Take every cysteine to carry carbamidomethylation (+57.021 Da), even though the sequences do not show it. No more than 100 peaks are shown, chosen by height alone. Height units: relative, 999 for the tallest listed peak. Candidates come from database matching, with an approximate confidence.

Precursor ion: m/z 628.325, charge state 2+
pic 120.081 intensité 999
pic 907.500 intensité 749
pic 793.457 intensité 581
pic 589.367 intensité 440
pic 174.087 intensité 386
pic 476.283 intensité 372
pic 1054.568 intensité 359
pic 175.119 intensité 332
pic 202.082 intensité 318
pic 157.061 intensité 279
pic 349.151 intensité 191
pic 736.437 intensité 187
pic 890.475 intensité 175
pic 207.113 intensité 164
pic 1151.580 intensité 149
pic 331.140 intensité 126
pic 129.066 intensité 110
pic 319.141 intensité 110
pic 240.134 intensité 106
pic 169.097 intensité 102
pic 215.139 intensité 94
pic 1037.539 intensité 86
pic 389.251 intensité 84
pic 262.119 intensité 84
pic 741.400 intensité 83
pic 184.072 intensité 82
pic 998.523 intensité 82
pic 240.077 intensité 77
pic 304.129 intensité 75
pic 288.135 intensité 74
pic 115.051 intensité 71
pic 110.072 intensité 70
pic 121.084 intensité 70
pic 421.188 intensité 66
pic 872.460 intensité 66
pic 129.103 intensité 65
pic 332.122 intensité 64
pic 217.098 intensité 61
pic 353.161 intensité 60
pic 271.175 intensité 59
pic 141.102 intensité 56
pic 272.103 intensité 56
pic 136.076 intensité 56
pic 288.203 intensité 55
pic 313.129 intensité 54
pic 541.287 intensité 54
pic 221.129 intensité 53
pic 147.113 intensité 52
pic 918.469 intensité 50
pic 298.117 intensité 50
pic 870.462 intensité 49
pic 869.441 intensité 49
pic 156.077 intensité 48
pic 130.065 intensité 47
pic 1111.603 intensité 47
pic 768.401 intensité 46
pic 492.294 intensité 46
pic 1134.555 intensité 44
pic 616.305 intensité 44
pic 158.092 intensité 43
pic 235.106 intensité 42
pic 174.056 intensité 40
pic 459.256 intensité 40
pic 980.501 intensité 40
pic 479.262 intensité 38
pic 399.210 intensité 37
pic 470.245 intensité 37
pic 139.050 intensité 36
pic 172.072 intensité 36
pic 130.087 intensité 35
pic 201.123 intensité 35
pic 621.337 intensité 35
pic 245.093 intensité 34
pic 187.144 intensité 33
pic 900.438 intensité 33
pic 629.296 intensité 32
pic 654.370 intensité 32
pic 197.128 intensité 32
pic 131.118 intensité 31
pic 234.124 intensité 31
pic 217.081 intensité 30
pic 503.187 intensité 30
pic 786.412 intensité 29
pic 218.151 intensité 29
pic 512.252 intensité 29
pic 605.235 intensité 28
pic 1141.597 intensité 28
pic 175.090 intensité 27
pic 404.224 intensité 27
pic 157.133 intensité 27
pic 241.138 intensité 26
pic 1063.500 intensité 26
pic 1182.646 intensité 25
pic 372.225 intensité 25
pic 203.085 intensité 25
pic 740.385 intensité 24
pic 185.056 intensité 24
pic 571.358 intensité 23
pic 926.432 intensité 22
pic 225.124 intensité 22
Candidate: NSFNGFLSTLR
ID confidence: high
Calculated mass: 1254.6357 Da
Intensity explained: 67%
Cleavages seen: 10 of 10
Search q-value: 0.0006
Precursor neutral mass: 1254.635 Da
Residues the ladder does not order: none
Peak labels:
- 120.081: imm F
- 121.084: imm F M+1
- 158.092: y1-17
- 172.072: int(NG)
- 174.087: a2
- 175.090: a2 M+1
- 175.119: y1
- 184.072: b2-18
- 185.056: b2-17
- 187.144: int(TL-28)
- 197.128: int(TL-18)
- 201.123: int(LS)
- 202.082: b2
- 203.085: b2 M+1
- 207.113: int(SF-28)
- 215.139: int(TL)
- 217.098: int(SF-18)
- 234.124: int(FN-28)
- 235.106: int(SF)
- 262.119: int(FN)
- 271.175: y2-17
- 288.203: y2
- 319.141: int(FNG)
- 331.140: b3-18
- 332.122: b3-17
- 349.151: b3
- 372.225: y3-17
- 389.251: y3
- 459.256: y4-17
- 476.283: y4
- 503.187: b5-17
- 571.358: y5-18
- 589.367: y5
- 736.437: y6
- 793.457: y7
- 890.475: y8-17
- 907.500: y8
- 1037.539: y9-17
- 1054.568: y9
- 1141.597: y10

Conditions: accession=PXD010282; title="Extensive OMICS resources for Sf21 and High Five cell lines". Organisms in this study: Spodoptera frugiperda and Trichoplusia ni. Sample details: strain: Sf21; material: cells; extract: tryptic peptides, high pH reversed-phase prefractionated; method: MaxQuant Andromeda peak list, HCD FTMS. Enzyme: trypsin. Charge deconvolution was applied to those fragments whose charge was readable.